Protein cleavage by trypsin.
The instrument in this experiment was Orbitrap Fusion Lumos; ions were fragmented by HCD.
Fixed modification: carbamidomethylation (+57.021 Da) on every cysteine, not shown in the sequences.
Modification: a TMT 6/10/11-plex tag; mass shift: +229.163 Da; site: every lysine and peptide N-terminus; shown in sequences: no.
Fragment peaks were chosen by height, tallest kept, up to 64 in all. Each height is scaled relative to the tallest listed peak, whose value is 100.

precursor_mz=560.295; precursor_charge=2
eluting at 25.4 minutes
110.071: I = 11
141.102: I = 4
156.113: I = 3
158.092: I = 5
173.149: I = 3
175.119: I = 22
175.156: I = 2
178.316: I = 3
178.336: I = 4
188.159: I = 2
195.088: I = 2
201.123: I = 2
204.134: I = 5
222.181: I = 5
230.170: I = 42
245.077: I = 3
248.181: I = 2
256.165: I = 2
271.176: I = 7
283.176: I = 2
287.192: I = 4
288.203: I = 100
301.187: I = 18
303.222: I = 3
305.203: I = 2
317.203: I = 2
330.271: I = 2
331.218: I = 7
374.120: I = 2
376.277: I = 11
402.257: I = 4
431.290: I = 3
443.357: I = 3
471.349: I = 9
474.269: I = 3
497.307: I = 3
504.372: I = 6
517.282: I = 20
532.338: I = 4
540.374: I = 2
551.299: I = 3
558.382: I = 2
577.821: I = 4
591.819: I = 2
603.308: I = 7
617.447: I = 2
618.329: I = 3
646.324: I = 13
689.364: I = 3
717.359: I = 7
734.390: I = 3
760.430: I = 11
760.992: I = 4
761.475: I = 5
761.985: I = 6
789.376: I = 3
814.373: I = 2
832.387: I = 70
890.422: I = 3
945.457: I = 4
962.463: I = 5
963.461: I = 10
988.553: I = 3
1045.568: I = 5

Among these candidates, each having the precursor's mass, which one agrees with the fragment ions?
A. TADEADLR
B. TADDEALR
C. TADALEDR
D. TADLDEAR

TADEADLR, choice A.

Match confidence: 99%
Marked peaks:
175.119: y1 +R
288.203: y2 +L
474.269: y4 +AD
603.308: y5 +E
789.376: y7 +AD
331.218: b1 +T
402.257: b2 +A
517.282: b3 +D
646.324: b4 +E
717.359: b5 +A
832.387: b6 +D
158.092: y1-NH3
271.176: y2-NH3
814.373: b6-H2O
303.222: a1
618.329: a4
689.364: a5
245.077: internal DE
230.170: cleaved tag